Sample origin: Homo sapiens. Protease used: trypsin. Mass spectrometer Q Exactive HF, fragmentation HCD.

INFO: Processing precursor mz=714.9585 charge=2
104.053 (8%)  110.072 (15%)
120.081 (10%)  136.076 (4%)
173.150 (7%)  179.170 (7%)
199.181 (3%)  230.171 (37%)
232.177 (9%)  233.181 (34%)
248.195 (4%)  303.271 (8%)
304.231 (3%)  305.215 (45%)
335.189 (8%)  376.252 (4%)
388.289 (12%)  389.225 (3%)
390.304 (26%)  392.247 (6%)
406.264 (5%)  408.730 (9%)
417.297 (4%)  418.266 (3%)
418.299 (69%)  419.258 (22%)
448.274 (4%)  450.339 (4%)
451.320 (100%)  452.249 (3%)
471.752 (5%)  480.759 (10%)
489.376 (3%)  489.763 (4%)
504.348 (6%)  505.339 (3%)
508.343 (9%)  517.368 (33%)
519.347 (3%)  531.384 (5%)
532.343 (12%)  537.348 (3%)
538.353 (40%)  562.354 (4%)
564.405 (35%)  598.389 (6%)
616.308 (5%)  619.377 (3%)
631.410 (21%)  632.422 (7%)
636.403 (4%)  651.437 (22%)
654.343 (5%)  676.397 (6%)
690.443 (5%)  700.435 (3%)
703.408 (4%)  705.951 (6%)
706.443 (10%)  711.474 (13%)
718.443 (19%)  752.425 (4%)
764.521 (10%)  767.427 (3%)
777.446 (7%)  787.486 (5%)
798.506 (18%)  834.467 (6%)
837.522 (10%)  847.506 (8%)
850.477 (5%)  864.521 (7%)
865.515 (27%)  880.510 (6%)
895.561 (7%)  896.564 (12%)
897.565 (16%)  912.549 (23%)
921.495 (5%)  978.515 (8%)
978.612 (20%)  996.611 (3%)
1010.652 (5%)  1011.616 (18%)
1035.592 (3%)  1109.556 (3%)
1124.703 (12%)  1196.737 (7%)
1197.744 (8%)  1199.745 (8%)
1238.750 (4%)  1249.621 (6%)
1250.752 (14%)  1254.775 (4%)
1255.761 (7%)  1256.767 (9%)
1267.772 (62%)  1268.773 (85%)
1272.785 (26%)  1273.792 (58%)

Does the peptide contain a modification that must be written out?
Yes. The peptide carries the following: a TMTpro tag on the N-terminus and a TMTpro tag on K7.

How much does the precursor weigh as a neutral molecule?
By the relation M = (m/z − 1.00728) × 2, M is 1427.902 Da.

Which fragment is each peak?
[(451.320, "y1+"), (564.405, "y2+"), (711.474, "y3+"), (798.506, "y4+"), (912.549, "y5+"), (1011.616, "y6+"), (418.299, "b1+"), (517.368, "b2+"), (631.410, "b3+"), (718.443, "b4+"), (865.515, "b5+"), (700.435, "b4-H2O+"), (847.506, "b5-H2O+"), (390.304, "a1+"), (489.376, "a2+"), (837.522, "a5+"), (705.951, "parent-H2O++"), (706.443, "parent-NH3++"), (120.081, "immonium F"), (305.215, "whole tag")]

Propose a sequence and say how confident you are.
[TMTpro]-LVNSFLK[TMTpro]
Assignment confidence: near certain